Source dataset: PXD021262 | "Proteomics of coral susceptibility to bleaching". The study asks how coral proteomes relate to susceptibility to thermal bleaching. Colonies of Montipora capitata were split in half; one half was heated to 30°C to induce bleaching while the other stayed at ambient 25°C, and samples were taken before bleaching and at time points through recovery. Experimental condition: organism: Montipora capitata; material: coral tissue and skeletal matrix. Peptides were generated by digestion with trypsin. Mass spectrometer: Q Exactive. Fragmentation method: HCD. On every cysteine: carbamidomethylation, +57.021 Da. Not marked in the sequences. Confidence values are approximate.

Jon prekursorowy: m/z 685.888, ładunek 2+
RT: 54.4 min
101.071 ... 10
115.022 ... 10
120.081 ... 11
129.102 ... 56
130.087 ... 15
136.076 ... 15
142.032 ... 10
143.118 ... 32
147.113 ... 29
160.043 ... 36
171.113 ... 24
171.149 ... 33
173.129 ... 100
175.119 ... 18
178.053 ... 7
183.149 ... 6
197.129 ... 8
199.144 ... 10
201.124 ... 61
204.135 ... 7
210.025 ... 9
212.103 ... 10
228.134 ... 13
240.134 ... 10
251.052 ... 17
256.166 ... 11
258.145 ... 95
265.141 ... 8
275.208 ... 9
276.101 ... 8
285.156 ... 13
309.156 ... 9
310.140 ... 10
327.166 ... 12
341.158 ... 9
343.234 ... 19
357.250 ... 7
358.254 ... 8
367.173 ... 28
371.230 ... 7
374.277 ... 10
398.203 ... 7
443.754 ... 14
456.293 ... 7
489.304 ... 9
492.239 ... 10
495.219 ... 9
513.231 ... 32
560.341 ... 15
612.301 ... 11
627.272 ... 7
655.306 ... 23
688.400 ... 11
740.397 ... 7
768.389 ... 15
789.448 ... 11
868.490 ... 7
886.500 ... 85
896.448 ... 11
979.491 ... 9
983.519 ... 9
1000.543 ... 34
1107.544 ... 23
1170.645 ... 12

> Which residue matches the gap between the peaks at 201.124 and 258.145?
Gap of 57.021 observed, consistent with residue mass 57.021 for glycine (G).

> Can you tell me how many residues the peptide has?
13 residues.

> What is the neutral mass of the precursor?
A neutral mass of 1369.761 Da follows from (m/z − 1.00728) × 2.

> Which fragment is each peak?
y1+ at 147.113, y2+ at 275.208, y3+ at 374.277, y4+ at 489.304, y5+ at 560.341, y6+ at 688.400, y7+ at 789.448, y8+ at 886.500, y8++ at 443.754, y9+ at 1000.543, y11+ at 1170.645, b2+ at 201.124, b3+ at 258.145, b4+ at 371.230, y1-H2O+ at 129.102, y1-NH3+ at 130.087, y3-NH3+ at 357.250, y8-H2O+ at 868.490, y9-NH3+ at 983.519, b3-H2O+ at 240.134, b10-H2O+ at 979.491, a2+ at 173.129, a4+ at 343.234, internal LG-CO at 143.118, internal LG at 171.113, internal NP at 212.103, internal LN at 228.134, internal GLN at 285.156, internal PTQ-H2O at 309.156, internal PTQ at 327.166, internal PTQA at 398.203, internal PTQAD at 513.231, internal PTQADV at 612.301, immonium Q at 101.071

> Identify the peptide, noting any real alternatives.
- SLGLNPTQADVKK	99%

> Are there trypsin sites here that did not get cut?
Yes: after K12 (1 in all).

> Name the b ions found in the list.
b2, b3 and b4.